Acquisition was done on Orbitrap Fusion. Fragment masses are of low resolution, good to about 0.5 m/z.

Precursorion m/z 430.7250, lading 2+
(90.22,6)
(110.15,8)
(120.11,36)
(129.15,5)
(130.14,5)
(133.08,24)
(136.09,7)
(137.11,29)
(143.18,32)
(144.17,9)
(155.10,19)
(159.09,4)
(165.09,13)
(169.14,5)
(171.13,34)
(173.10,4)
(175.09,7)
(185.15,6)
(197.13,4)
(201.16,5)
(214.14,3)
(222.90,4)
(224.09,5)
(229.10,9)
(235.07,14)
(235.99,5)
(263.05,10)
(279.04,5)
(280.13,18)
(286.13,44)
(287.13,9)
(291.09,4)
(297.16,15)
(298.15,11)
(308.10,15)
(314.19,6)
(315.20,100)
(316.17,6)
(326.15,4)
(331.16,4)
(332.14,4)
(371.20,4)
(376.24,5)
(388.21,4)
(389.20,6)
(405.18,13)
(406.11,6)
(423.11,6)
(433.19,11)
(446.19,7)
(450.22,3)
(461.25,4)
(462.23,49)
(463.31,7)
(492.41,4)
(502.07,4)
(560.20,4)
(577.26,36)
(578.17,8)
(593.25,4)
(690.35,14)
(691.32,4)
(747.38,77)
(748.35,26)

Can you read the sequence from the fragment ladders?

Precursor m/z 430.7250, charge 2+, neutral mass 859.435 Da.

y series, C-terminal end first, starting from the mass of water plus a proton (19.018):
y 155.10: +136.08 = an unresolved gap
y 315.20: +160.10 = C(+57.02)
y 462.23: +147.03 = F
y 577.26: +115.03 = D
y 690.35: +113.09 = L/I
y 747.38: +57.03 = G
Intact peptide (MH+) less the final y ion: 113.06 = L/I

Partial sequence: LGLDFC[+57.0215](136.08 Da). Each L may be isoleucine.

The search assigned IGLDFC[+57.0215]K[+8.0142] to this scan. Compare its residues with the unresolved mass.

Gap 136.08 -> K[+8.0142] (136.109)
Whole peptide: calculated 859.435 Da, measured 859.435.

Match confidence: 0.99
Assignments:
- y2, 315.20
- y6, 747.38
- y3, 462.23
- y4, 577.26
- F immonium, 120.11
- b2, 171.13
- a2, 143.18
- y1-H2O, 137.11
- y6 isotope, 748.35
- y1, 155.10
- y4-H2O++, 280.13
- y2-H2O, 297.16
- y5, 690.35
- y4 isotope, 578.17
- y3 isotope, 463.31
- y4-NH3, 560.20
- y5 isotope, 691.32
- a4, 371.20